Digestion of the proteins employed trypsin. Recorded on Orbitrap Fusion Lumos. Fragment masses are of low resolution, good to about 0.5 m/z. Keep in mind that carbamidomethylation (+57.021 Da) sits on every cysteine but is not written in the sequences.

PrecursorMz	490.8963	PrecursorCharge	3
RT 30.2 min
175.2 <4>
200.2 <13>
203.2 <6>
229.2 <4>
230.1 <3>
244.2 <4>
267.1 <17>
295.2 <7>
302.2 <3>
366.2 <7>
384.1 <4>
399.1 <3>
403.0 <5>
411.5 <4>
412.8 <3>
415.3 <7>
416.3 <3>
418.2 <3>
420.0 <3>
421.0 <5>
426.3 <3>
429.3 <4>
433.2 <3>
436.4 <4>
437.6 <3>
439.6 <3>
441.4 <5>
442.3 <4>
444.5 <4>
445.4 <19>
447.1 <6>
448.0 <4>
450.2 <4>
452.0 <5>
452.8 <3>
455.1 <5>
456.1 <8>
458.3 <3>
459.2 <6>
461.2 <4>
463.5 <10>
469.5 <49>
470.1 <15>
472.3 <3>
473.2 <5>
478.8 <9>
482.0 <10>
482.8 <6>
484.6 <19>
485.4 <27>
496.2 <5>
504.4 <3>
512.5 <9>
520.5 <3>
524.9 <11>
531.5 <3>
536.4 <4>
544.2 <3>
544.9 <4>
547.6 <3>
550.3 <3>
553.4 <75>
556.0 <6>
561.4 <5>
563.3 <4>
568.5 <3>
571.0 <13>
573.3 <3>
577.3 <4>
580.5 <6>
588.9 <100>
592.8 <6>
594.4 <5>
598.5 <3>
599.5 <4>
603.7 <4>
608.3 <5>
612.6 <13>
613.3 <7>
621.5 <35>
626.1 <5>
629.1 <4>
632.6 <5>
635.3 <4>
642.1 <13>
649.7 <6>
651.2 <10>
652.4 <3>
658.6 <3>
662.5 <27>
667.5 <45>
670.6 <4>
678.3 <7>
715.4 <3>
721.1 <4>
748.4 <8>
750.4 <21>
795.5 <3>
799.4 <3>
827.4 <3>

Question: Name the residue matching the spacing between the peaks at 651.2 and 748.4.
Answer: The gap comes to 97.2. The residue that fits is proline (P), residue mass 97.1.

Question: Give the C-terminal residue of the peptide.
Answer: Arginine, written R.

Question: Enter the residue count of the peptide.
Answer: Length: 15 residues.

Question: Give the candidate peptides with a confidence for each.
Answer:
1. M[Oxidation]FAGGSRPSTGGSSR 99%

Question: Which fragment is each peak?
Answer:
a2: 267.1
b2: 295.2
b3: 366.2
b9-H2O(2+) or y5-H2O: 445.4
y5: 463.5
y12(2+): 553.4
y13(2+): 588.9
y7: 651.2
y7 isotope: 652.4
y14(2+): 662.5
y8: 748.4